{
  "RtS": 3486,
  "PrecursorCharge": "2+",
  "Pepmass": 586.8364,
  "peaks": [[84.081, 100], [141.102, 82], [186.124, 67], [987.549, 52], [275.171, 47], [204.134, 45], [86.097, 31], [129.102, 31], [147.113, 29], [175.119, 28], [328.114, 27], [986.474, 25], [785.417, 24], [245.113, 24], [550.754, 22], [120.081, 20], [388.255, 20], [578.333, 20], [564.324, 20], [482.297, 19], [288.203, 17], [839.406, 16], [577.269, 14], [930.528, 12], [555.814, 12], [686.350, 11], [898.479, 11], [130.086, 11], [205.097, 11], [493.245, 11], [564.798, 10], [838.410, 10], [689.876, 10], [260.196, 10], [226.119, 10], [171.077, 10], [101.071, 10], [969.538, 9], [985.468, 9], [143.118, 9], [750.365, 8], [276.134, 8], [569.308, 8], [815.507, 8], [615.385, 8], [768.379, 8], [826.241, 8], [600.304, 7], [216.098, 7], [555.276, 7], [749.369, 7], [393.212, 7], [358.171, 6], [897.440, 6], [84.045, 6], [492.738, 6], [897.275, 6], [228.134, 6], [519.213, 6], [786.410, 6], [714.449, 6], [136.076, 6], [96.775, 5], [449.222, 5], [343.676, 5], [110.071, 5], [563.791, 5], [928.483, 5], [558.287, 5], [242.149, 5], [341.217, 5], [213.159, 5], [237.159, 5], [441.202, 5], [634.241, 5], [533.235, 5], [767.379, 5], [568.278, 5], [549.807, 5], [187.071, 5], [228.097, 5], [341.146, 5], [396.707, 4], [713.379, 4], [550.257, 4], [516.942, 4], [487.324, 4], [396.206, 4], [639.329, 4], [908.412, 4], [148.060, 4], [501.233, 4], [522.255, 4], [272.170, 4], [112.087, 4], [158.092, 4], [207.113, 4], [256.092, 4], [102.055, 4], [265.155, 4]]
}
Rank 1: [Carbamidomethyl]-KGDTVQVIAGK
Confidence: 0.50
Other candidates: K[Carbamidomethyl]GDTVQVIAGK (0.40)
These differ only in where the modification sits.
Fragment matches for the first candidate: immonium Q-NH3 at 84.05 | immonium K-NH3 at 84.08 | immonium L/I at 86.10 | immonium Q at 101.07 | y1-H2O at 129.10 | y1-NH3 at 130.09 | y1 at 147.11 | b1 at 186.12 | y2 at 204.13 | b2-NH3 at 226.12 | internal IAG at 242.15 | y3 at 275.17 | b3-NH3 at 341.15 | internal QVI at 341.22 | b6++ at 343.68 | b3 at 358.17 | y4 at 388.26 | b7++ at 393.21 | b4-H2O at 441.20 | y5 at 487.32 | b5 at 558.29 | y6 at 615.39 | b6 at 686.35 | y7 at 714.45 | b7-NH3 at 768.38 | b7 at 785.42 | y8 at 815.51 | y9 at 930.53 | b9 at 969.54 | y10 at 987.55

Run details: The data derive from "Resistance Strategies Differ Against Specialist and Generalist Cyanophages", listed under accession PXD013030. Experimental condition: organism: Synechococcus; treatment: cyanophage infection. Peptides were produced with trypsin as the protease. Acquisition: HCD on Q Exactive.